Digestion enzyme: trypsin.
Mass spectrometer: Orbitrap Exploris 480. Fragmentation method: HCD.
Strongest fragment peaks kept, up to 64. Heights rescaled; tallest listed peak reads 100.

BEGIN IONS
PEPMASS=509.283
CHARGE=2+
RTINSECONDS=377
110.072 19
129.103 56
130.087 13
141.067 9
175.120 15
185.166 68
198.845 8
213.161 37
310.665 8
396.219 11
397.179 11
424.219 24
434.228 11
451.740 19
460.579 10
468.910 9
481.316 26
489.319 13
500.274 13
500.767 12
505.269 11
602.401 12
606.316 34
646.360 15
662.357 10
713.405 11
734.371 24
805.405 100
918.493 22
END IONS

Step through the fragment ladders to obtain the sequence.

Given a precursor m/z of 509.283 and a charge of 2+, the neutral mass equals 1016.551 Da.

y series read C-terminus first; origin at water plus a proton (19.018):
y? 434.228: +415.210 = a stretch of undetermined residues
y? 505.269: +71.041 = A
y? 606.316: +101.047 = T
y? 734.371: +128.055 = Q
y? 805.405: +71.034 = A
y? 918.493: +113.088 = L/I
Intact peptide (MH+) less the final y ion: 99.07 = V

Sequence with mass gaps: VLAQTA[415.210]. Mass does not tell L from I, so L stands for either.

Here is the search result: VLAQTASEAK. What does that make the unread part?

SEAK accounts for the 415.210 gap (calc. 415.207).
Whole peptide: calculated 1016.550 Da, measured 1016.551.

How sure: secure
Fragment matches:
y1-H2O	129.103
y1-NH3	130.087
a2	185.166
b2	213.161
y4	434.228
precursor-H2O^2	500.274
precursor-NH3^2	500.767
y5	505.269
y6	606.316
y7	734.371
y8	805.405
y9	918.493